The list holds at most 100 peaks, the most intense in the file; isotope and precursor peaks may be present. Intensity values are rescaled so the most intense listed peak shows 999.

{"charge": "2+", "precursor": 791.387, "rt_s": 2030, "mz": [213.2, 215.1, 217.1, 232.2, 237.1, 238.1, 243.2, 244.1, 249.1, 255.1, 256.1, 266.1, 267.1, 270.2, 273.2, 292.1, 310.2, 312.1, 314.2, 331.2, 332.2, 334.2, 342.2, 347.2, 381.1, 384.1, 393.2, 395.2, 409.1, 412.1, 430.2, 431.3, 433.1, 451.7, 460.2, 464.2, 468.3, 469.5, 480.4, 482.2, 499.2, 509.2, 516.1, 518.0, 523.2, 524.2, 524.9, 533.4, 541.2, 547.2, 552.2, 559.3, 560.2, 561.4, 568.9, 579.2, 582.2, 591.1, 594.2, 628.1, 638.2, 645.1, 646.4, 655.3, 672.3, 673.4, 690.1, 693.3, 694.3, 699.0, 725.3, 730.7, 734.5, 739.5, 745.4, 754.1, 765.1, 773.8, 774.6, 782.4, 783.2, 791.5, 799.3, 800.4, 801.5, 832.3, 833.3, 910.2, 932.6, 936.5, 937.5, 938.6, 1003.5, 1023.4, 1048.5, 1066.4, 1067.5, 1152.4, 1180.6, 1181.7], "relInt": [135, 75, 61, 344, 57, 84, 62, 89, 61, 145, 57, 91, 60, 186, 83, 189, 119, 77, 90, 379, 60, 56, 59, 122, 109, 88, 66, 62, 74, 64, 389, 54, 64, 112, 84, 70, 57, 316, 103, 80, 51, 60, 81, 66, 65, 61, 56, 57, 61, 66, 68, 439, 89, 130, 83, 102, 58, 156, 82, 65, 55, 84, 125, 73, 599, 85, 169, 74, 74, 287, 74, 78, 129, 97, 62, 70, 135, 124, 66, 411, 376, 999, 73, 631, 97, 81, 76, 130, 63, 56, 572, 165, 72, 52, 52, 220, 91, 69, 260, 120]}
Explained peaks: 232.2 [y(2)], 331.2 [y(3)], 430.2 [y(4)], 559.3 [y(5)], 672.3 [y(6)], 800.4 [y(7)], 937.5 [y(8)], 469.5 [y(8)^2], 1066.4 [y(9)], 1180.6 [y(10)], 699.0 [y(12)^2], 734.5 [y(13)^2], 273.2 [b(3)], 516.1 [b(5)], 910.2 [b(8)], 1023.4 [b(9)], 1152.4 [b(10)], 314.2 [y(3)-17], 1048.5 [y(9)-18], 255.1 [b(3)-18], 384.1 [b(4)-18], 499.2 [b(5)-17], 628.1 [b(6)-17], 782.4 [parent-18^2], 431.3 [y(4) iso1], 560.2 [y(5) iso1], 673.4 [y(6) iso1], 801.5 [y(7) iso1], 938.6 [y(8) iso1], 1067.5 [y(9) iso1], 1181.7 [y(10) iso1]
Call: NASENEHQIEVVGR [firm, 99%]
Mods: none | Elemental formula: C64H104N22O25 | Backbone bonds with an ion: 12 of 13 | Protein match: Ketol-acid reductoisomerase (NADP(+)) (ilvC, P37253) | Organism: Bacillus subtilis | Cleavage: one end was not made by the enzyme

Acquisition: Organism: Bacillus subtilis subsp. subtilis NCIB 3610 = ATCC 6051 = DSM 10. Sample details: strain: NCIB 3610; material: pellicle biofilm cells; time: 28 h. The proteins had been digested by trypsin. Fragmentation method: HCD. The fragment scans are low resolution (about ±0.5 m/z).